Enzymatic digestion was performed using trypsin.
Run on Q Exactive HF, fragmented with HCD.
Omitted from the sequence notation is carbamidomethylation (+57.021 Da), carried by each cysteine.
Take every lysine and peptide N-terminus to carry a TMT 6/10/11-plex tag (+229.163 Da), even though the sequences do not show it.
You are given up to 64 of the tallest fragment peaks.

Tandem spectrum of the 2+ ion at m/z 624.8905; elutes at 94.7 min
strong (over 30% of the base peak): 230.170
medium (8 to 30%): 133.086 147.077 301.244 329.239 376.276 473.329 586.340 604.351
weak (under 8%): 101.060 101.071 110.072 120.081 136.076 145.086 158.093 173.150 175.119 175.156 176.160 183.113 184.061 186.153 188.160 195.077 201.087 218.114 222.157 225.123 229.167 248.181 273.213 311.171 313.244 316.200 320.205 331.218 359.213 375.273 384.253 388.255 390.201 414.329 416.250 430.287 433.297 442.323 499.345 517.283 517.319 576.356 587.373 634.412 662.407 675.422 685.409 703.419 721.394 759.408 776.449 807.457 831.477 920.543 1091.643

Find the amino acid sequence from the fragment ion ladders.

The precursor at m/z 624.8905, charge 2+, has a neutral mass of 1247.766 Da.

y fragments, read from the C-terminus, starting with one water and one proton (19.018):
y1 376.276: +357.258 = K(+229.16)
y2 473.329: +97.053 = P
y3 587.373: +114.044 = N
y5 807.457: +220.084 = perhaps G + Y (order unknown)
y6 920.543: +113.086 = L/I
From: last y ion; to: whole peptide (MH+); difference: 328.23 = V with the terminal +229.16

b ladder from the N-terminus, baseline proton = 1.007:
b1 329.239: +328.232 = V with the terminal +229.16
b2 442.323: +113.084 = L/I
b3 499.345: +57.022 = G
b4 662.407: +163.062 = Y
b5 776.449: +114.042 = N
Remainder from the last b ion to MH+ minus water: 454.31 = perhaps K(+229.16) + P (order unknown)

The match is the peptide VLGYNPK. Its calculated mass is 1247.764 Da. The mass differences alone cannot distinguish L from I.

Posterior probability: 0.99
Peak annotations: 136.08 [imm(Y)], 230.17 [intact tag], 301.24 [a1], 329.24 [b1], 376.28 [y1], 414.33 [a2], 442.32 [b2], 473.33 [y2], 499.35 [b3], 587.37 [y3], 634.41 [a4], 662.41 [b4], 776.45 [b5], 807.46 [y5], 920.54 [y6]